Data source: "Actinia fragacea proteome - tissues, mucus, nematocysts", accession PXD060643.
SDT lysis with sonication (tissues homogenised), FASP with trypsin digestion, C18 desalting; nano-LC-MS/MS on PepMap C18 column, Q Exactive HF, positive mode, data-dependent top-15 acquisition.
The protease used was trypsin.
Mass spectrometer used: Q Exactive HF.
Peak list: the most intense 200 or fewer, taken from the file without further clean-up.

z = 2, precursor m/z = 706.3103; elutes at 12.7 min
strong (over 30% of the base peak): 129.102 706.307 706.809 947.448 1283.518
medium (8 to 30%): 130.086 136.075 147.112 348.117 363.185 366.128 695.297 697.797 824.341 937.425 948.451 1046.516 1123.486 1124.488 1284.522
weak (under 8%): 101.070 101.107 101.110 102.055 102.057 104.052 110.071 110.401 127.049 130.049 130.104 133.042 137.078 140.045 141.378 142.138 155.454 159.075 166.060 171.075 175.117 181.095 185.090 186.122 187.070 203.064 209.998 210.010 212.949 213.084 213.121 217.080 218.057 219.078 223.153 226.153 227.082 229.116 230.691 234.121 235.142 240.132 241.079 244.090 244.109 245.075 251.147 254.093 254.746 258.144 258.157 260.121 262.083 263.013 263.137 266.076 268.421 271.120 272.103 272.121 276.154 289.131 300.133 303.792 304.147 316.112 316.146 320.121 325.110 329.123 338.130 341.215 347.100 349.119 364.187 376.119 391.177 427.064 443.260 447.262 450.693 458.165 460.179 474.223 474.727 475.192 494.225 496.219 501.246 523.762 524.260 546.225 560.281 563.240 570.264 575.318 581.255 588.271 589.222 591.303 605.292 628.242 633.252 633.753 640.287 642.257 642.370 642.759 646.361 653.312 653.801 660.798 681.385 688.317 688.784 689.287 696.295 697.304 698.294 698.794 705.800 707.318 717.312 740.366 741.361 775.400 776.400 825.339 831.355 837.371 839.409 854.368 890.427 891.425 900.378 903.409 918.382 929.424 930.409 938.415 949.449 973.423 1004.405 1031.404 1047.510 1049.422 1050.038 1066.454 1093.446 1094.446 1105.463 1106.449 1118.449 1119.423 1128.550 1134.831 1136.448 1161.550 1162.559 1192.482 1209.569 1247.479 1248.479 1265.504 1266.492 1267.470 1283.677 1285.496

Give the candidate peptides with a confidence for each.
KC[Carbamidomethyl]GELENSMSEK, 99%

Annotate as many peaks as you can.
147.112 = y1 +K, 276.154 = y2 +E, 363.185 = y3 +S, 494.225 = y4 +M, 581.255 = y5 +S, 695.297 = y6 +N, 824.341 = y7 +E, 937.425 = y8 +L, 1066.454 = y9 +E, 1123.486 = y10 +G, 1283.518 = y11 +C[Carbamidomethyl], 642.257 = y11 2+, 289.131 = b2 +KC[Carbamidomethyl], 475.192 = b4 +GE, 588.271 = b5 +L, 717.312 = b6 +E, 831.355 = b7 +N, 918.382 = b8 +S, 1049.422 = b9 +M, 1136.448 = b10 +S, 1265.504 = b11 +E, 633.252 = b11 2+, 129.102 = y1-H2O, 130.086 = y1-NH3, 258.144 = y2-H2O, 563.240 = y5-H2O, 1105.463 = y10-H2O, 1106.449 = y10-NH3, 633.753 = y11-NH3 2+, 271.120 = b2-H2O, 272.103 = b2-NH3, 329.123 = b3-NH3, 458.165 = b4-NH3, 570.264 = b5-H2O, 900.378 = b8-H2O, 450.693 = b8-H2O 2+, 1031.404 = b9-H2O, 1118.449 = b10-H2O, 1119.423 = b10-NH3, 1247.479 = b11-H2O, 101.107 = a1, 560.281 = a5, 697.304 = p-H2O 2+, 697.797 = p-NH3 2+, 706.307 = p 2+, 159.075 = GE-CO internal, 187.070 = GE internal, 217.080 = SE internal, 218.057 = C[Carbamidomethyl]G internal, 219.078 = SM internal, 244.090 = EN internal, 347.100 = C[Carbamidomethyl]GE internal, 348.117 = MSE internal, 460.179 = C[Carbamidomethyl]GEL internal, 102.055 = immonium E, 104.052 = immonium M, 133.042 = immonium C(cam), 130.104 = y1-H2O iso1, 349.119 = MSE internal iso1, 364.187 = y3 iso1, 642.759 = y11 2+ iso1, 696.295 = y6 iso1, 698.294 = p-NH3 2+ iso1, 698.794 = p-NH3 2+ iso2, 706.809 = p 2+ iso1, 825.339 = y7 iso1, 1124.488 = y10 iso1, 1248.479 = b11-H2O iso1, 1284.522 = y11 iso1